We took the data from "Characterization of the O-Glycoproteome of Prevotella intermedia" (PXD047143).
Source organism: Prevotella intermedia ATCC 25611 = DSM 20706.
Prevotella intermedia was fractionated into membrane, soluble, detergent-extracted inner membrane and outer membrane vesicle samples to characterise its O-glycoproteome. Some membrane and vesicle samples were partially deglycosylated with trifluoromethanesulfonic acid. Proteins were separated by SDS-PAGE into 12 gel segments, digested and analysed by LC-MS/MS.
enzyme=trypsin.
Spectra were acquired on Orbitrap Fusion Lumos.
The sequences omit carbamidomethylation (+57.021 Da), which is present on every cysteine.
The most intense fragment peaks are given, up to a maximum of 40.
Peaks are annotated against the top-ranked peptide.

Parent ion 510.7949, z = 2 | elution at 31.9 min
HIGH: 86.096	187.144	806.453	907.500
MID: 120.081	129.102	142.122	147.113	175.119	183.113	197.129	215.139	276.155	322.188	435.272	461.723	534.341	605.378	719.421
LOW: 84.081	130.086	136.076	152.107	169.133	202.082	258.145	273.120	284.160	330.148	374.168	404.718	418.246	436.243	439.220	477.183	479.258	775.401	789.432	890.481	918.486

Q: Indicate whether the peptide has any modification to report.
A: No.

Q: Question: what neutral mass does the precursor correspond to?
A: From (m/z − 1.00728) × 2 we get 1019.575 Da.

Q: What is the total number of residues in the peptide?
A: Peptide length = 9 residues.

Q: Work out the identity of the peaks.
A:
175.119  y1
322.188  y2
435.272  y3
534.341  y4
605.378  y5
719.421  y6
806.453  y7
907.500  y8
215.139  b2
418.246  y3-17
789.432  y7-17
890.481  y8-17
197.129  b2-18
284.160  b3-18
187.144  a2
202.082  int(SN)
273.120  int(SNA)
374.168  int(TSNA)
86.096  imm. L/I
120.081  imm. F

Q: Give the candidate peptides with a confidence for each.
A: ITSNAVLFR 99%